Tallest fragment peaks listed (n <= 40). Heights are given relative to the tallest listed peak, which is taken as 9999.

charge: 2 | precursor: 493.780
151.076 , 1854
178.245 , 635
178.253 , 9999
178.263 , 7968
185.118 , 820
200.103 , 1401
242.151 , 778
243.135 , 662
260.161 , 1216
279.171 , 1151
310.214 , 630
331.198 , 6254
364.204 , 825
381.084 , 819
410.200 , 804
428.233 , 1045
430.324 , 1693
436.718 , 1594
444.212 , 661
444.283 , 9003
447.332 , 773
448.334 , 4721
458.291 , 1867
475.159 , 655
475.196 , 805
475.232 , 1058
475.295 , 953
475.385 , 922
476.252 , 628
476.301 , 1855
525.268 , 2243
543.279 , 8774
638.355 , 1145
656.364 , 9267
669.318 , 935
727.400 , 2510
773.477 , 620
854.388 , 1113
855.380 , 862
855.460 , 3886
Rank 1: TLNDVLAQL 98%
PTMs: none
Monoisotopic mass: 985.5444 Da
Explained intensity: 50%
Cleavages seen: 5 of 8
Protein's organism: Homo sapiens
Fragment annotation: 656.36 -> b6, 444.28 -> y4, 543.28 -> b5, 331.20 -> y3, 855.46 -> b8, 727.40 -> b7, 525.27 -> b5-H2O, 200.10 -> int AQ, 260.16 -> y2, 638.36 -> b6-H2O, 242.15 -> y2-H2O, 243.14 -> y2-NH3, 444.21 -> b4

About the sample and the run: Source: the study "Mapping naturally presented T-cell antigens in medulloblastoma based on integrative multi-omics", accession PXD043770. The sample comes from Homo sapiens. Conditions of this sample: material: brain tumor tissue; clinical group: medulloblastoma; extract: HLA class I immunoprecipitation (W6/32). No protease step here; the peptides were measured undigested. Instrument = Orbitrap Fusion Lumos; fragmentation = CID.